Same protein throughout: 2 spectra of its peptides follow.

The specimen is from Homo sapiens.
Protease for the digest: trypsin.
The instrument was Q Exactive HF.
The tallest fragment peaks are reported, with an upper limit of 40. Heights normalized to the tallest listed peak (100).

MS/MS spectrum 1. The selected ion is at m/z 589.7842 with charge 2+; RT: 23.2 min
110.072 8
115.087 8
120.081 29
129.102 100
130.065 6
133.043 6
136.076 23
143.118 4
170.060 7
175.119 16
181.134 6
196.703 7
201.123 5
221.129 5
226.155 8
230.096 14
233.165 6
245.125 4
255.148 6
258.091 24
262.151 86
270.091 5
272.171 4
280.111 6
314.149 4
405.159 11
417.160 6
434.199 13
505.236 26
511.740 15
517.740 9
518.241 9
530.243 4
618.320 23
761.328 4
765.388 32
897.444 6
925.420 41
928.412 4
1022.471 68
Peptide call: (+57.02)-VPC(+57.02)FLAGDSR
Match confidence: fairly confident
Fragment annotation: 120.081 (Imm-F); 129.102 (a1); 133.043 (Imm-C(cam)); 175.119 (y1); 226.155 (a2); 230.096 (internal PC(+57.02)-CO); 245.125 (y2-NH3); 258.091 (internal PC(+57.02)); 262.151 (y2); 405.159 (internal PC(+57.02)F); 434.199 (y4); 505.236 (y5); 511.740 (y9++); 518.241 (internal PC(+57.02)FL); 618.320 (y6); 765.388 (y7); 925.420 (y8); 1022.471 (y9)

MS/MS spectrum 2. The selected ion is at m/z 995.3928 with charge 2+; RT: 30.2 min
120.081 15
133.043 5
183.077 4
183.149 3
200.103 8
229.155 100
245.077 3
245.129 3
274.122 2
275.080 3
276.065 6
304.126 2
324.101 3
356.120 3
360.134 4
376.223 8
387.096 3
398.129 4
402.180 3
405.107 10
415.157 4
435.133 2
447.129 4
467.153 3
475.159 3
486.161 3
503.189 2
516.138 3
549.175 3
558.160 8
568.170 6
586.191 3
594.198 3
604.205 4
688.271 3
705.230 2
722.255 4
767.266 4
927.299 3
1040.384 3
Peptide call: AQC(+57.02)DEYC(+57.02)IQGDNC(+57.02)FPI
Match confidence: confident
Fragment annotation: 120.081 (Imm-F); 133.043 (Imm-C(cam)); 183.077 (b2-NH3); 200.103 (b2); 229.155 (y2); 245.077 (internal DE); 245.129 (internal FP); 274.122 (internal C(+57.02)I); 275.080 (internal NC(+57.02)); 276.065 (internal C(+57.02)D); 324.101 (internal YC(+57.02)); 360.134 (b3); 376.223 (y3); 387.096 (internal C(+57.02)DE-H2O); 402.180 (internal C(+57.02)IQ); 405.107 (internal C(+57.02)DE); 415.157 (internal QGDN); 447.129 (internal GDNC(+57.02)); 475.159 (b4); 568.170 (internal C(+57.02)DEY); 586.191 (b5-H2O); 604.205 (b5); 767.266 (b6); 927.299 (b7); 1040.384 (b8)

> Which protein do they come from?
Lactoperoxidase (LPO, P22079).

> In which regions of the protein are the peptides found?
AQCDEYCIQGDNCFPI (244-259), VPCFLAGDSR (363-372).

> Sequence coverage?
A total of 26 of 712 residues (4%).